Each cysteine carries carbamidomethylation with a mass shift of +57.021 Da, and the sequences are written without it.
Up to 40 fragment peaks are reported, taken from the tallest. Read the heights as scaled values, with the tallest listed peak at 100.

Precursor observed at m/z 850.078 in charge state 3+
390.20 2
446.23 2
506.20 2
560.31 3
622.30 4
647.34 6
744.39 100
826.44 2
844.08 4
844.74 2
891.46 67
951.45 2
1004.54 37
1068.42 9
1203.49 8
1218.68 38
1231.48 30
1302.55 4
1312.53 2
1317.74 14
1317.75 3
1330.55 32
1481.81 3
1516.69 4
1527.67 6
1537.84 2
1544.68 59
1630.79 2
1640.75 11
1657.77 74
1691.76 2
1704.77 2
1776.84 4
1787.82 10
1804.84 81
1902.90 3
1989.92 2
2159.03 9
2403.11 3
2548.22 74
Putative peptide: HEQNIDCGGGYVK(hib)LFPSGLDQK, high, 90%
Calculated mass: 2547.2064 Da
Explained intensity: 96%
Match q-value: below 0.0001
Source protein: Calreticulin (Calr, P14211)
Taxon: Mus musculus
Neutral mass: 2547.212 Da
Stretches of unproven order: H1-I5, D6-C7, G18-L19, D20-K22
Matched peaks: {"y7": 744.39, "b15": 1804.84, "b14": 1657.77, "parent": 2548.22, "y8": 891.46, "b13": 1544.68, "y10": 1218.68, "y9": 1004.54, "b12": 1330.55, "b11": 1231.48, "y11": 1317.74, "b14-NH3": 1640.75, "b15-NH3": 1787.82, "b10": 1068.42, "b19": 2159.03, "a11": 1203.49, "b13-NH3": 1527.67, "y6": 647.34, "a15": 1776.84, "parent-H2O^3+": 844.08, "a13": 1516.69, "b5": 622.30, "y5": 560.31, "y3": 390.20, "b16^2+": 951.45, "y15^2+": 826.44, "b12-H2O": 1312.53, "y8^2+": 446.23, "b9^2+": 506.20, "y13": 1537.84}

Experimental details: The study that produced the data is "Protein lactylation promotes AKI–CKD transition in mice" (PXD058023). The sample derives from Mus musculus. The proteins underwent trypsin digestion. Tandem mass spectra were obtained on timsTOF Pro. Processing: isotope clusters collapsed and converted to charge 1; other peaks left as measured.